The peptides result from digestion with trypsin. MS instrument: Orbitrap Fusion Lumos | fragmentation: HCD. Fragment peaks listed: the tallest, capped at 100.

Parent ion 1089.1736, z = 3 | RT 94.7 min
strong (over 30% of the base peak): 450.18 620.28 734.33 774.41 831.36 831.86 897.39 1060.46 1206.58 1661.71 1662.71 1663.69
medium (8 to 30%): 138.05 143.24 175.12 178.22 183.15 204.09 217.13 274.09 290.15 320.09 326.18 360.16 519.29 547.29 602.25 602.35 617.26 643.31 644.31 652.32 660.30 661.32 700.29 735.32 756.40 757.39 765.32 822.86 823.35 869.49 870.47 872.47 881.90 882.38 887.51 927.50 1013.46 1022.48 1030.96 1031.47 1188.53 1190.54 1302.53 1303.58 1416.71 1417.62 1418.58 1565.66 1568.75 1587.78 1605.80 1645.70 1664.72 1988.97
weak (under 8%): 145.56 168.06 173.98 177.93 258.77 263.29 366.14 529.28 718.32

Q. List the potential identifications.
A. TAGFGINILGM[+15.9949]DPLSTPFDNQYYNGLC[+57.0215]DR 0.99

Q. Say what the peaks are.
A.
831.86  y13^2 13C
1662.71  y13 13C
897.39  y7
1060.46  y8
734.33  y6
831.36  y13^2
774.41  b8
1206.58  b12
620.28  y5
450.18  y3
1661.71  y13
887.51  b9
823.35  y13-17^2 13C
757.39  b8-17
1188.53  y9
175.12  y1
822.86  y13-17^2
547.29  b6
756.40  b8-18
644.31  b7-17
870.47  b9-17
1587.78  b16-17
661.32  b7
360.16  int. PFD
290.15  y2
1302.53  y10
1416.71  b14
519.29  a6
320.09  int. GM[+15.9949]D
869.49  b9-18
643.31  b7-18
927.50  b10-17
765.32  int. PFDNQY
700.29  y11-18^2
529.28  b6-18

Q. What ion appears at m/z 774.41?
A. The ion observed at m/z 774.41 is b8. It represents the first 8 residues (TAGFGINI), charge 1+.

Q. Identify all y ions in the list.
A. y1, y2, y3, y5, y6, y7, y8, y9, y10 and y13.